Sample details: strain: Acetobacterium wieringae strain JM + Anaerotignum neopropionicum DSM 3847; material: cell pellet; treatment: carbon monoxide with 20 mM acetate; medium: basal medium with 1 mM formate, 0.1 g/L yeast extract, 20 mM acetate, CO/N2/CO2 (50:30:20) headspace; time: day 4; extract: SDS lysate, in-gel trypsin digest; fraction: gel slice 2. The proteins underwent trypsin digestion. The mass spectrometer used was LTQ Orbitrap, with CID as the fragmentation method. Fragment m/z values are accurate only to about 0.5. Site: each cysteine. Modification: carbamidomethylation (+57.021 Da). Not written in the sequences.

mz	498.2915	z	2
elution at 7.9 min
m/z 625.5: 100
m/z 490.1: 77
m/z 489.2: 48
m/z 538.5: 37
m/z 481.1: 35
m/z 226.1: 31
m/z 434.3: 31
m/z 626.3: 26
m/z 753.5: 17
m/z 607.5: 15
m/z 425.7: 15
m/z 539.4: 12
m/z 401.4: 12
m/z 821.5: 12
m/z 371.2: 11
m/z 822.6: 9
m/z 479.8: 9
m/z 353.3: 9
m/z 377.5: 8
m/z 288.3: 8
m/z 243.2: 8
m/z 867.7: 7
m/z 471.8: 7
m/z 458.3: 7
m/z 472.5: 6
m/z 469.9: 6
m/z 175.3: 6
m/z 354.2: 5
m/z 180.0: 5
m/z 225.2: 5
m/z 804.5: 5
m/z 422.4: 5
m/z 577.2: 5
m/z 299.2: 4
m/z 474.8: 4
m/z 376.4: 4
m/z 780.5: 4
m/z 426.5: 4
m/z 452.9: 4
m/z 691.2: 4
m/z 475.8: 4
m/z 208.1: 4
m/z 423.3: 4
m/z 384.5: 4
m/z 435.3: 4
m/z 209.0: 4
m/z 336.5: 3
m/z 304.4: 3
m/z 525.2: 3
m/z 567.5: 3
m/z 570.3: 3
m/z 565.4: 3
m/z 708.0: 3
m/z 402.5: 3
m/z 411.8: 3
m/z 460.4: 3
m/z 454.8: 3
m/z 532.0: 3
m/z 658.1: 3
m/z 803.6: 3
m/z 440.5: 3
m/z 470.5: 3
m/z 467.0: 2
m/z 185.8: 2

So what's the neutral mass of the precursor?
With 1.00728 as the proton mass, (m/z − 1.00728) × 2 = 994.568 Da.

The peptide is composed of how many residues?
9 residues long.

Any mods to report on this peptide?
No, nothing to report.

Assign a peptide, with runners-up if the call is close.
GANKSHLIR
Confidence: near certain

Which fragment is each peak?
y1 175.3; y2 288.3; y3 401.4; y4 538.5; y5 625.5; y6 753.5; y6²⁺ 377.5; y7²⁺ 434.3; b3 243.2; b4 371.2; b5 458.3; b8 821.5; y5-H2O 607.5; b3-H2O 225.2; b4-H2O 353.3; b8-H2O 803.6; b8-NH3 804.5; parent-H2O²⁺ 489.2; y3 isotope 402.5; y4 isotope 539.4; y5 isotope 626.3

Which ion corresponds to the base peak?
m/z 625.5 is labelled y5, which refers to the last 5 residues (SHLIR), charge 1+.

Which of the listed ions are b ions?
b3, b4, b5 and b8.

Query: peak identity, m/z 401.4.
The peak at m/z 401.4 is assigned to y3, which represents the last 3 residues (LIR), charge 1+.